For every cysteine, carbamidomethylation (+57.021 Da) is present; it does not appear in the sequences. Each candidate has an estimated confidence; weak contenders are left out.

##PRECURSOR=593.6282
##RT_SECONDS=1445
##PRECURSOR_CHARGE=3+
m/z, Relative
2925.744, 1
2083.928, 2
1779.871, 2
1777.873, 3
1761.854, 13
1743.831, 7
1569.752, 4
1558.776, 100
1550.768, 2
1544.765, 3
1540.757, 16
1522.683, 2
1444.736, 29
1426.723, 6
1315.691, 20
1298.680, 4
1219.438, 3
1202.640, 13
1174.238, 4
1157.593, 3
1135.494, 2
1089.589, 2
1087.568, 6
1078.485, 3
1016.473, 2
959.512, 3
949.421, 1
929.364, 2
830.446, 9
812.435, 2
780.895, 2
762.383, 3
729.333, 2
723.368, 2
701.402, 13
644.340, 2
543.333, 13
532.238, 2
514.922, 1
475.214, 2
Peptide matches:
  GYNELDKEEGTPLWK (prob. 99%)
Formula: C80H119N19O27
Share of listed intensity explained: 72%
Cleavages seen: 8 of 14
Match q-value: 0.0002
Measured neutral mass: 1777.863 Da
Specificity: one end was not made by the enzyme
Order not fixed by the main ion series: G1-Y2, L5-D6, K7-E8, P12-K15
Annotated peaks: [(475.214, "b8^2"), (543.333, "y4"), (701.402, "y6"), (812.435, "y7-H2O"), (830.446, "y7"), (949.421, "b8"), (1078.485, "b9"), (1087.568, "y9"), (1135.494, "b10"), (1298.680, "y11-NH3"), (1315.691, "y11"), (1426.723, "y12-H2O"), (1444.736, "y12"), (1540.757, "y13-H2O"), (1558.776, "y13")]

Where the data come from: Species: Phytophthora nicotianae. Sample conditions: material: zoospore flagella membrane fraction; time: zoospore stage; medium: V8 liquid medium, then 2% water agar for 7 days, zoospores released in water; extract: membrane-enriched (Mem-PER), SDS-PAGE gel band in-gel tryptic digest. Cleavage enzyme: trypsin. Instrument: timsTOF Pro.